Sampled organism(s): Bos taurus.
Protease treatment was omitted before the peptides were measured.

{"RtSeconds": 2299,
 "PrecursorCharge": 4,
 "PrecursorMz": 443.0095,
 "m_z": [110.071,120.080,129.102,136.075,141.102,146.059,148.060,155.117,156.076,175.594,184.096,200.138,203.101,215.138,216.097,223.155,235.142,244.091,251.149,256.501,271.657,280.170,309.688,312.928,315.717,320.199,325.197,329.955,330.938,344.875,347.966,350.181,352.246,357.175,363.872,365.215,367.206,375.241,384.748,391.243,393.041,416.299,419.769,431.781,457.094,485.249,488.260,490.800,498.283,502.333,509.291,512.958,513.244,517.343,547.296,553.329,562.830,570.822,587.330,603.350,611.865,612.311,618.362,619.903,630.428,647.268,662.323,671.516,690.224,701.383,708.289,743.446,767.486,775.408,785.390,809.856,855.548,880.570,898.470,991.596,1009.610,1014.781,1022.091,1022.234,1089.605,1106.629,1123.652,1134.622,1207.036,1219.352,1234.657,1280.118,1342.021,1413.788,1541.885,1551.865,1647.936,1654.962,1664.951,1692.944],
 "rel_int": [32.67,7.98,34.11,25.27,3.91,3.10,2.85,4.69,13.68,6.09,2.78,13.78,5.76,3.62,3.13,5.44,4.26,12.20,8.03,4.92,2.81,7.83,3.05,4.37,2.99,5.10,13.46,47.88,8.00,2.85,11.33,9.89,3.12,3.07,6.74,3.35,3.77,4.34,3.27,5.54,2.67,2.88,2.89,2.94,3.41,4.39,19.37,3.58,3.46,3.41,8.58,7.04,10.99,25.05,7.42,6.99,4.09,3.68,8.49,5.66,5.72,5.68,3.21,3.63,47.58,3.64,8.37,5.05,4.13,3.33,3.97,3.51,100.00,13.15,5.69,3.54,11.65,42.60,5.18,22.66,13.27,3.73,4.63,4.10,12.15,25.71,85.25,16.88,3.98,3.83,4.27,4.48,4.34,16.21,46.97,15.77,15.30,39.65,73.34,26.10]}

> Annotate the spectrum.
imm(H) at 110.07; y_1-H2O at 129.10; imm(Y) at 136.08; a_2 at 200.14; LT internal at 215.14; NE-CO internal at 216.10; LH-CO internal at 223.16; NE internal at 244.09; LH internal at 251.15; y_6+++ at 256.50; y_5++ at 315.72; NEL internal at 357.18; b_3-NH3 at 367.21; y_6-H2O++ at 375.24; y_3 at 416.30; y_7-H2O++ at 431.78; y_4 at 517.34; b_4 at 547.30; y_9-H2O++ at 553.33; y_10-NH3++ at 603.35; y_10++ at 611.87; y_5 at 630.43; y_6 at 767.49; y_7 at 880.57; y_8-H2O at 991.60; y_8 at 1009.61; y_9-NH3 at 1106.63; y_9 at 1123.65; b_10-H2O at 1234.66; y_12 at 1541.89; y_13 at 1654.96

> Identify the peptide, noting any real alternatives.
{"NIRYVNELHLTRLK": "confident"}